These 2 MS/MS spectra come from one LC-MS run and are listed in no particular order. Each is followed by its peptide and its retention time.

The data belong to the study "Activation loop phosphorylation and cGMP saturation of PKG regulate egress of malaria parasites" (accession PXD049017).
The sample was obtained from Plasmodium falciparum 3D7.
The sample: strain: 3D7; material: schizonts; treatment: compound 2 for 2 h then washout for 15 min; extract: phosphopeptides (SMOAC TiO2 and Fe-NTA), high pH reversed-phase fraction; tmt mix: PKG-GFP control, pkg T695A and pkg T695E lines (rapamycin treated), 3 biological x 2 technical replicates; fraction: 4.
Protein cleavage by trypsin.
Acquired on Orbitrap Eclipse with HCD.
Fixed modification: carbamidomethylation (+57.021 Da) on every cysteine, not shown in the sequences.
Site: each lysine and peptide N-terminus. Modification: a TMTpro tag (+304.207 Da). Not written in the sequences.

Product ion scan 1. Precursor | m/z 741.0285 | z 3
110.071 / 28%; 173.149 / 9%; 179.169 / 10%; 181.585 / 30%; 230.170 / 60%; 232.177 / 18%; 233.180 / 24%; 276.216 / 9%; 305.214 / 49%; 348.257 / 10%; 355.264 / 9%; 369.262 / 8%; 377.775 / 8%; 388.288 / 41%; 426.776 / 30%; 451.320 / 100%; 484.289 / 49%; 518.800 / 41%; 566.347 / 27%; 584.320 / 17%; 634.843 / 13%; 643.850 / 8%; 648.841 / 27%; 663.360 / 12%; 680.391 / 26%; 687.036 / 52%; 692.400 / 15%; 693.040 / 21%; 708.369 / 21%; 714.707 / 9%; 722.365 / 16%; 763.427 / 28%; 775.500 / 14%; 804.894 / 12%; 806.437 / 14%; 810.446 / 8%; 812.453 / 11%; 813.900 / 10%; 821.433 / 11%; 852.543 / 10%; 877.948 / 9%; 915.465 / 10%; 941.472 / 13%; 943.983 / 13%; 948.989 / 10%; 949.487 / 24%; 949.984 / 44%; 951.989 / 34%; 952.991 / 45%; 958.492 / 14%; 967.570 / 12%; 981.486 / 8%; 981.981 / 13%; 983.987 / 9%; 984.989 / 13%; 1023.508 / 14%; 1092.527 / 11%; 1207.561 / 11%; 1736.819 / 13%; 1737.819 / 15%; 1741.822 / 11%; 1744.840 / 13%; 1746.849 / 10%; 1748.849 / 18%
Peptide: KDDS[Phospho]MEM[Oxidation]NDK, probability 99%
Fragment assignments:
110.071 / 28% <?>; 173.149 / 9% <?>; 179.169 / 10% <?>; 181.585 / 30% <?>; 230.170 / 60% <?>; 232.177 / 18% <?>; 233.180 / 24% <?>; 276.216 / 9% <?>; 305.214 / 49% <cleaved tag>; 348.257 / 10% <?>; 355.264 / 9% <?>; 369.262 / 8% <b1++>; 377.775 / 8% <?>; 388.288 / 41% <?>; 426.776 / 30% <b2++>; 451.320 / 100% <y1>; 484.289 / 49% <b3++>; 518.800 / 41% <b4-H3PO4++>; 566.347 / 27% <y2>; 584.320 / 17% <b5-H3PO4++>; 634.843 / 13% <?>; 643.850 / 8% <?>; 648.841 / 27% <b6-H3PO4++>; 663.360 / 12% <y3-NH3>; 680.391 / 26% <y3>; 687.036 / 52% <?>; 692.400 / 15% <?>; 693.040 / 21% <?>; 708.369 / 21% <prec-H3PO4+++>; 714.707 / 9% <?>; 722.365 / 16% <b7-H3PO4++>; 763.427 / 28% <y4-CH4SO>; 775.500 / 14% <?>; 804.894 / 12% <?>; 806.437 / 14% <?>; 810.446 / 8% <?>; 812.453 / 11% <?>; 813.900 / 10% <?>; 821.433 / 11% <?>; 852.543 / 10% <b2>; 877.948 / 9% <?>; 915.465 / 10% <?>; 941.472 / 13% <?>; 943.983 / 13% <?>; 948.989 / 10% <?>; 949.487 / 24% <?>; 949.984 / 44% <?>; 951.989 / 34% <?>; 952.991 / 45% <?>; 958.492 / 14% <?>; 967.570 / 12% <b3>; 981.486 / 8% <?>; 981.981 / 13% <?>; 983.987 / 9% <?>; 984.989 / 13% <?>; 1023.508 / 14% <y6-CH4SO>; 1092.527 / 11% <?>; 1207.561 / 11% <?>; 1736.819 / 13% <?>; 1737.819 / 15% <?>; 1741.822 / 11% <?>; 1744.840 / 13% <?>; 1746.849 / 10% <?>; 1748.849 / 18% <?>
Retention time: 47.7 min

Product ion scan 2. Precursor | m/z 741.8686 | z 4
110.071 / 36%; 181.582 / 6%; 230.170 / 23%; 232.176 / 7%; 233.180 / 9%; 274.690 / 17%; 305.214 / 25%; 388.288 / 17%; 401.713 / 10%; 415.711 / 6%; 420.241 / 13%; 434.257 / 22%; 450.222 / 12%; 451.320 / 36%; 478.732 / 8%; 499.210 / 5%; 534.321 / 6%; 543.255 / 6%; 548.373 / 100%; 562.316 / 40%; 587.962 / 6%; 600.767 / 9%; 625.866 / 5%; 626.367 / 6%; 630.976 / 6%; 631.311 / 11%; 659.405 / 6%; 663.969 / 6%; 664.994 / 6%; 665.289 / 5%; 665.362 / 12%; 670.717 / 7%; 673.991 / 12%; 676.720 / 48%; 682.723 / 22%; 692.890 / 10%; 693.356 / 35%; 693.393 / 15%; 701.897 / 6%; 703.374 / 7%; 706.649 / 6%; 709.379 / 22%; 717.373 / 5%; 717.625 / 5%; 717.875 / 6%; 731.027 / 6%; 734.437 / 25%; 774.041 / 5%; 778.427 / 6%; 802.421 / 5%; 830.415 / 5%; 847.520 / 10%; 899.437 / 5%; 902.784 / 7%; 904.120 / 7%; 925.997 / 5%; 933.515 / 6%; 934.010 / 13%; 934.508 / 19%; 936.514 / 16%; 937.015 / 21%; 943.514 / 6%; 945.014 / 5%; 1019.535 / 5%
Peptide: EQMHS[Phospho]GEDEKEELGEPK, probability 99%
Fragment assignments:
110.071 / 36% <H immonium>; 181.582 / 6% <?>; 230.170 / 23% <?>; 232.176 / 7% <?>; 233.180 / 9% <?>; 274.690 / 17% <y2++>; 305.214 / 25% <cleaved tag>; 388.288 / 17% <?>; 401.713 / 10% <?>; 415.711 / 6% <b4++>; 420.241 / 13% <?>; 434.257 / 22% <b1>; 450.222 / 12% <b5-H3PO4++>; 451.320 / 36% <y1>; 478.732 / 8% <b6-H3PO4++>; 499.210 / 5% <b5++>; 534.321 / 6% <a2>; 543.255 / 6% <b7-H3PO4++>; 548.373 / 100% <y2>; 562.316 / 40% <b2>; 587.962 / 6% <?>; 600.767 / 9% <b8-H3PO4++>; 625.866 / 5% <?>; 626.367 / 6% <?>; 630.976 / 6% <?>; 631.311 / 11% <?>; 659.405 / 6% <y3-H2O>; 663.969 / 6% <?>; 664.994 / 6% <?>; 665.289 / 5% <b9-H3PO4++>; 665.362 / 12% <a3>; 670.717 / 7% <?>; 673.991 / 12% <?>; 676.720 / 48% <?>; 682.723 / 22% <?>; 692.890 / 10% <?>; 693.356 / 35% <b3>; 693.393 / 15% <?>; 701.897 / 6% <?>; 703.374 / 7% <?>; 706.649 / 6% <b12+++>; 709.379 / 22% <?>; 717.373 / 5% <prec-H3PO4++++>; 717.625 / 5% <prec-H3PO4++++ M+1>; 717.875 / 6% <prec-H3PO4++++ M+2>; 731.027 / 6% <?>; 734.437 / 25% <y4>; 774.041 / 5% <?>; 778.427 / 6% <?>; 802.421 / 5% <a4>; 830.415 / 5% <b4>; 847.520 / 10% <y5>; 899.437 / 5% <b5-H3PO4>; 902.784 / 7% <?>; 904.120 / 7% <?>; 925.997 / 5% <?>; 933.515 / 6% <?>; 934.010 / 13% <?>; 934.508 / 19% <?>; 936.514 / 16% <?>; 937.015 / 21% <?>; 943.514 / 6% <?>; 945.014 / 5% <?>; 1019.535 / 5% <?>
Retention time: 58.3 min